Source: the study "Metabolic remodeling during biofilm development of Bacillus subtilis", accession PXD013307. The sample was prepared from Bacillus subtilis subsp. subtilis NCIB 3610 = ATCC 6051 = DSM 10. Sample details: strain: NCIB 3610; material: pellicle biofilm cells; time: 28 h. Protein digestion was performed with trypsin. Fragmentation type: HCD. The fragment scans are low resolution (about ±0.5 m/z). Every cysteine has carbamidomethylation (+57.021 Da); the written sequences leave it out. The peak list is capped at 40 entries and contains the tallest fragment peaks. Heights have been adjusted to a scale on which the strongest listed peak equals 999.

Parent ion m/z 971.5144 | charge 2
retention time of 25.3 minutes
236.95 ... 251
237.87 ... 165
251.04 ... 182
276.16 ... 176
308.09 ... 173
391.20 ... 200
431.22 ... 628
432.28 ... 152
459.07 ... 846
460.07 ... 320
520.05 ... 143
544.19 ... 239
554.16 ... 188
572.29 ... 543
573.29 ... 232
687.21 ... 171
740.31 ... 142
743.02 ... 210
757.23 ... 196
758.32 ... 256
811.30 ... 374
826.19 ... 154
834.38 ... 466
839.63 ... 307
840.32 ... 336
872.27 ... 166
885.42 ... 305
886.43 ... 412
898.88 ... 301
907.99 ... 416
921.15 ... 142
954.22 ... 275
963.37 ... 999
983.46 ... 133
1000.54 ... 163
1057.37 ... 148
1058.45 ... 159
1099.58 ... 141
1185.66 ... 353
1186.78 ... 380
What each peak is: a2+ at 236.95; y2+ at 276.16; y3+ at 391.20; a4+ at 431.22; b4+ at 459.07; b4+ M+1 at 460.07; a5+ at 544.19; b5-H2O+ at 554.16; b5+ at 572.29; b5+ M+1 at 573.29; b7-NH3+ at 740.31; b7+ at 757.23; y14++ at 811.30; y15++ at 839.63; y7+ at 885.42; y16++ at 921.15; parent-NH3++ at 963.37; b10+ at 1057.37; y10+ at 1185.66
Sequence: TYGHLNASVNPLRKDEK
Estimated confidence: 99%
Formula: C84H136N26O27; Calculated mass: 1941.0068 Da; Mass error: +3.8 ppm; Explained intensity: 57%; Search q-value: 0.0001; Organism: Bacillus subtilis; Neutral mass: 1941.014 Da; Order not shown by the fragments: N6-A7, S8-N10, P11-K14, E16-K17